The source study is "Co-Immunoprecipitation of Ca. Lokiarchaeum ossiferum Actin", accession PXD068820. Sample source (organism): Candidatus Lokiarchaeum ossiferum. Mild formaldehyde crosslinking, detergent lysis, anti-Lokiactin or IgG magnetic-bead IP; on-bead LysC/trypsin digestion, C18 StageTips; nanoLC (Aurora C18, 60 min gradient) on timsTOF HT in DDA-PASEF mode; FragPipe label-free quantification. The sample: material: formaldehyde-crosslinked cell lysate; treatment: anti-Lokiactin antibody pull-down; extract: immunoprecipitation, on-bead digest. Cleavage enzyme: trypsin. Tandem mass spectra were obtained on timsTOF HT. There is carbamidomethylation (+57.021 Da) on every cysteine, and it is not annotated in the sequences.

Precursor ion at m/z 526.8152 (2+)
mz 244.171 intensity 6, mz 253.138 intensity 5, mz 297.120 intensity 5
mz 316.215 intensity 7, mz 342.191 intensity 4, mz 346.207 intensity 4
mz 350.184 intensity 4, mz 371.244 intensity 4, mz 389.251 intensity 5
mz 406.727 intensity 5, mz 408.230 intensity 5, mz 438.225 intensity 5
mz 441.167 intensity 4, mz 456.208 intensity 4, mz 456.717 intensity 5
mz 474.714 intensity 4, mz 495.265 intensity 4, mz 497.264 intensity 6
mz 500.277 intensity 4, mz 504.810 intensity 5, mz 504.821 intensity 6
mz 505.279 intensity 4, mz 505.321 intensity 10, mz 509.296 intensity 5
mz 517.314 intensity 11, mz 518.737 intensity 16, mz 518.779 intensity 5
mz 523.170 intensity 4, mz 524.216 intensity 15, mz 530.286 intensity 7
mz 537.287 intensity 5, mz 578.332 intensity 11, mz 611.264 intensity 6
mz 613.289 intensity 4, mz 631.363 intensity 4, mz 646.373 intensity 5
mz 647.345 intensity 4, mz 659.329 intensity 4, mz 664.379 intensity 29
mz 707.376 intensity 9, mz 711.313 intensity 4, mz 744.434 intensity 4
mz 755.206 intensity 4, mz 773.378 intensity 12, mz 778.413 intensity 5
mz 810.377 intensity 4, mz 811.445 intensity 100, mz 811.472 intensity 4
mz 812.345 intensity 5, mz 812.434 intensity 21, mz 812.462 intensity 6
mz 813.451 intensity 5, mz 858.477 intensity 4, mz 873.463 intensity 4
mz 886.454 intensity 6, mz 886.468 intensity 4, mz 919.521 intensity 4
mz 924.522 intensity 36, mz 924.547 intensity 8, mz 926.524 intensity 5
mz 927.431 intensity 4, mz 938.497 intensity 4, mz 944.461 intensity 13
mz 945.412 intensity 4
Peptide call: KLFFLQTR
ID confidence: 0.90
PTMs: none
Elemental formula: C51H81N13O11
Calculated monoisotopic mass: 1051.6179 Da
Precursor error: -1.9 ppm
Intensity explained: 39%
Protein: pyruvate, phosphate dikinase (NEF87_001511, A0ABY6HRP1)
Protein positions: 334-341
Neutral mass: 1051.616 Da
Interpreted peaks: 517.314: y4, 664.379: y5, 811.445: y6, 924.522: y7, 389.251: b3, 500.277: y4-17, 646.373: y5-18, 647.345: y5-17, 371.244: b3-18, 408.230: int LFF